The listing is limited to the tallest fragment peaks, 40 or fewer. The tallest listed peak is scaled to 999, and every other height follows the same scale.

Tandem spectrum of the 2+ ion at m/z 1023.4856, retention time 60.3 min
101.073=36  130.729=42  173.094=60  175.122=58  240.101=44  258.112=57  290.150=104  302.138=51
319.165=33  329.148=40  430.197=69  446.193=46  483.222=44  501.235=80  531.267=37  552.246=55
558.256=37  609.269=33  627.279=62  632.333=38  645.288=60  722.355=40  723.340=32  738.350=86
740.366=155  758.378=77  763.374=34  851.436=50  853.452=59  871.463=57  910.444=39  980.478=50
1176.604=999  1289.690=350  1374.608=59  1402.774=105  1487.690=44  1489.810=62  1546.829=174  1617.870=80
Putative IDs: {"TTQDLLDDYAFMGEDLAK": "highly likely, 90%"}
Elemental formula: C89H136N20O33S; Calculated mass: 2044.9299 Da; Precursor error: +13.0 ppm; Explained intensity: 8%; Backbone bonds with an ion: 6 of 17; Precursor neutral mass: 2044.957 Da
Assignments: immonium Q (101.073) | b4 (446.193) | y6 (632.333) | y7 (763.374) | y8 (910.444) | y12 (1374.608) | y13 (1487.690)
Probable second peptide in the scan: TAEQAGSIIPVEISVFDDR (2+, m/z 1024.03): b2 (173.094) | y1 (175.122) | y2 (290.150) | b3 (302.138) | b4 (430.197) | b5 (501.235) | y4 (552.246) | b6 (558.256) | b7 (645.288) | y6 (738.350) | b8 (758.378) | y7 (851.436) | b9 (871.463) | y8 (980.478) | y10 (1176.604) | y11 (1289.690) | y12 (1402.774) | y13 (1489.810) | y14 (1546.829) | y15 (1617.870)

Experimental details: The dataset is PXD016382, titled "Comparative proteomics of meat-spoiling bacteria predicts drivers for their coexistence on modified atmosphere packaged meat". Experimental condition: material: bacterial cells; medium: meat simulation medium; time: exponential growth phase. Enzyme: trypsin. Setup: Q Exactive HF-X, HCD.